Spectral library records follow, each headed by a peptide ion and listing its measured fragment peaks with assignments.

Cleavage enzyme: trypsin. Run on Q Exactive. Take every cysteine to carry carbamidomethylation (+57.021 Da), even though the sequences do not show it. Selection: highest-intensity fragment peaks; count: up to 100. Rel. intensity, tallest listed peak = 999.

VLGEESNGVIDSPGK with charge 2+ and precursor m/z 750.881
175.12 105
185.17 999 a(2)
187.07 165 internal GE
204.14 124 y(2)
213.16 420 b(2)
301.19 520 y(3)
322.19 107
388.22 428 y(4)
503.25 154 y(5)
616.33 403 y(6)
643.81 143
847.69 150
973.49 160 y(10)
1288.61 751 y(13)
Reliability: almost certain, 99%

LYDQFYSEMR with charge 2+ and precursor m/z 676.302
101.07 63 imm Q
102.06 57 imm E
120.08 100 imm F
129.10 303
136.08 999 imm Y
143.12 61
145.10 196
147.11 58
171.11 72
173.09 96
175.12 104 y(1)
194.99 58
244.09 76 internal DQ
249.16 603 a(2)
277.15 100 b(2)
306.16 93 y(2)
392.18 64 b(3)
522.24 84 y(4)
685.29 231 y(5)
832.37 219 y(6)
960.41 103 y(7)
1075.44 408 y(8)
Reliability: almost certain, 99%

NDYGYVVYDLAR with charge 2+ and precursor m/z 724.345
175.12 281 y(1)
184.07 82
185.06 92
196.15 101
197.13 310
200.14 105
202.08 122 a(2)
214.16 402
215.14 92
218.15 70
224.14 143
230.08 650 b(2)
242.15 141
243.13 103
284.14 105
289.19 95
348.12 94
359.24 310 y(3)
375.13 94 b(3)-18
393.14 332 b(3)
450.16 121 b(4)
459.29 94
474.27 173 y(4)
557.24 144
637.33 379 y(5)
736.40 822 y(6)
835.47 717 y(7)
871.47 408
872.48 428
953.56 118
998.54 135 y(8)
1055.56 999 y(9)
1074.54 111
1204.61 121
1205.57 137
1218.62 338 y(10)
1351.47 112
Reliability: almost certain, 99%

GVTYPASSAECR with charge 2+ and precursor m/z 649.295
157.10 190 b(2)
185.09 43
234.09 67
237.12 71
240.14 285 b(3)-18
258.15 285 b(3)
262.09 55
373.12 55
439.19 160 y(8)(2+)
622.26 79 y(5)
709.29 151 y(6)
780.33 88 y(7)
795.33 63
877.38 999 y(8)
907.41 72
979.49 58
1036.46 91
Reliability: almost certain, 99%